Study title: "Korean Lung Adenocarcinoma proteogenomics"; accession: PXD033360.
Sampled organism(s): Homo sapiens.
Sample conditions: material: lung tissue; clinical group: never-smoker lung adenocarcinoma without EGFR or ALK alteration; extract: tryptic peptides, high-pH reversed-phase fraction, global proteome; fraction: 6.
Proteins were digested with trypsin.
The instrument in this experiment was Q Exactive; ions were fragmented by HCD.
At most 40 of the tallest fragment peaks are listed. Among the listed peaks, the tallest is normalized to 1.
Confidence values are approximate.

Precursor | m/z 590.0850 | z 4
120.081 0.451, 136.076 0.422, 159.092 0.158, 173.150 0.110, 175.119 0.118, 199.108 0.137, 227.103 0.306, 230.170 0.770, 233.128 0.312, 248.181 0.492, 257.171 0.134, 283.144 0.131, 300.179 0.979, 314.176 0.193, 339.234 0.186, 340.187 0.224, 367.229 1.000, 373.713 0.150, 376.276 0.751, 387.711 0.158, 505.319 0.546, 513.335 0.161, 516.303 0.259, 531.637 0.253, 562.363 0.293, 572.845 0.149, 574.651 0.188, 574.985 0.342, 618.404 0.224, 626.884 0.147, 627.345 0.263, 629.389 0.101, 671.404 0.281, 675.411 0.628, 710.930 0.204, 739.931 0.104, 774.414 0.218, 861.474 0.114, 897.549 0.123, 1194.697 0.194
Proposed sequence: (+229.16)-HPYFYAPELLFFAK(+229.16)R (99%)
Chemical formula: C112[13C]8H171N23[15N]2O24; Mass error: -1.2 ppm; Explained intensity: 45%; Backbone bonds with an ion: 9 of 14; Protein match: Albumin (ALB, P02768); Protein positions: 170-184; Protein's organism: Homo sapiens
Peak assignments: b1 (367.229), whole tag (230.170), y9^2 (675.411), immonium F (120.081), immonium Y (136.076), y7^2 (562.363), b3 (627.345), internal PEL (340.187), b4 (774.414), y10^2 (710.930), b3^2 (314.176), a1 (339.234), b4^2 (387.711), y8^2 (626.884), y5 (897.549), y1 (175.119)